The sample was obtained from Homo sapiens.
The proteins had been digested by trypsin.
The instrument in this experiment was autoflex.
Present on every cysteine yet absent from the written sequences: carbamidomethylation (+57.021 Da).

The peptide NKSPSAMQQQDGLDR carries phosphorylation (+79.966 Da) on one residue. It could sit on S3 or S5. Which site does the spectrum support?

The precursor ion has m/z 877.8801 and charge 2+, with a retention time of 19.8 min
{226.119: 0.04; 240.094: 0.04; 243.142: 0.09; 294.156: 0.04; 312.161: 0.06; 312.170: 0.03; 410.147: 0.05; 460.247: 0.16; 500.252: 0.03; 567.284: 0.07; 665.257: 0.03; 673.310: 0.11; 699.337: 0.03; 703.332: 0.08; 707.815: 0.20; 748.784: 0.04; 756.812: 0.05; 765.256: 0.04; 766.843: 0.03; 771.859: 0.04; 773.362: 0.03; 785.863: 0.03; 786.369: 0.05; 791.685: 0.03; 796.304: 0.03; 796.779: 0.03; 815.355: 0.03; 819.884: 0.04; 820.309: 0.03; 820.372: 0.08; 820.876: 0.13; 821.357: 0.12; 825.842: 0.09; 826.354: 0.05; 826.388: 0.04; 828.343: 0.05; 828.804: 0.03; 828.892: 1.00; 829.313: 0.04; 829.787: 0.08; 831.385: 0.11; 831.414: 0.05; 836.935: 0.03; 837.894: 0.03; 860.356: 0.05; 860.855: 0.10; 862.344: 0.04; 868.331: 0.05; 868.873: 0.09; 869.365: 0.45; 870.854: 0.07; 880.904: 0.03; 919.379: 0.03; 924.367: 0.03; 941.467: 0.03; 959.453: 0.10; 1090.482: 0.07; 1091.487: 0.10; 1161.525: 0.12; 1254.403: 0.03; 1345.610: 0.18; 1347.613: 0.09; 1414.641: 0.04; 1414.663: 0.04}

Take b3 at 410.147, y12++ at 673.310 and y12 at 1345.610: this evidence fits S3 and not S5. The answer is S3, corresponding to NKS[Phospho]PSAMQQQDGLDR.

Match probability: 99%
Fragment matches: {"b2-NH3": 226.12, "b2": 243.14, "b3-H3PO4": 312.17, "b3": 410.15, "y4": 460.25, "b6-H3PO4": 567.28, "b6": 665.26, "y12++": 673.31, "y6": 703.33, "y13-H3PO4++": 707.82, "y13++": 756.81, "y14-H3PO4++": 771.86, "b7": 796.30, "b8-H3PO4": 826.39, "parent-H3PO4++": 828.89, "y7": 831.39, "parent-H2O++": 868.87, "parent-NH3++": 869.37, "b8": 924.37, "y8": 959.45, "y9": 1090.48, "y9 iso1": 1091.49, "y10": 1161.53, "y12": 1345.61, "y13-H3PO4": 1414.64}